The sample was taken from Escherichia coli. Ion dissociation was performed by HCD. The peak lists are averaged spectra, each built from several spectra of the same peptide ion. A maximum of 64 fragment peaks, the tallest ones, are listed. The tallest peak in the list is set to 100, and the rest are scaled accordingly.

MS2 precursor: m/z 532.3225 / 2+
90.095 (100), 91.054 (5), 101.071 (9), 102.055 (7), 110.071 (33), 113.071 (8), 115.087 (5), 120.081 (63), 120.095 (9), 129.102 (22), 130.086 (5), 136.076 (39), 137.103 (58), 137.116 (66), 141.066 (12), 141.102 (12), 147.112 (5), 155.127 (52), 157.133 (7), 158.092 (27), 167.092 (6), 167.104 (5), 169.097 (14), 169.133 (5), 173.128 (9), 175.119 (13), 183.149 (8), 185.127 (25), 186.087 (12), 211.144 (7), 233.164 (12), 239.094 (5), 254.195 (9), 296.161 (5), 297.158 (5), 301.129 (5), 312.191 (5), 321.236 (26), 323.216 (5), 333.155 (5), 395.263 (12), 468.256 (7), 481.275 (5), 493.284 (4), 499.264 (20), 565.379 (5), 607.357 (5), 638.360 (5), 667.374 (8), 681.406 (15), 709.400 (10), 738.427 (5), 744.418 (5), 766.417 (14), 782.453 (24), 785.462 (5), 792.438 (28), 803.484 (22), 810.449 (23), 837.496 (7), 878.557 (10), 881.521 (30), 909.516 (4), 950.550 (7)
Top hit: NAFR(+10)PLTVK(+8) (confidence 0.99)
Modified residues: a heavy SILAC label on R4 and a heavy SILAC label on K9
Molecular formula: C36[13C]12H80N8[15N]6O12
Share of listed intensity explained: 40%
From protein: 1,4-dihydroxy-2-naphthoyl-CoA synthase (menB, P0ABU0)
Protein positions: 46-54
Protein's organism: Escherichia coli
Order not fixed by the main ion series: N1-A2, P5-L6
Ions assigned:
| m/z | ion |
|---|---|
| 137.12 | y(1)-H2O+ |
| 120.08 | imm(F) |
| 155.13 | y(1)+ |
| 881.52 | a(8)+ |
| 792.44 | b(7)-H2O+ |
| 158.09 | a(2)+ |
| 782.45 | a(7)+ |
| 810.45 | b(7)+ |
| 499.26 | b(4)+ |
| 681.41 | a(6)+ |
| 186.09 | b(2)+ |
| 709.40 | b(6)+ |
| 878.56 | y(7)+ |
| 254.20 | y(2)+ |
| 565.38 | y(5)+ |
| 312.19 | int PLT |
| 333.16 | b(3)+ |
| 909.52 | b(8)+ |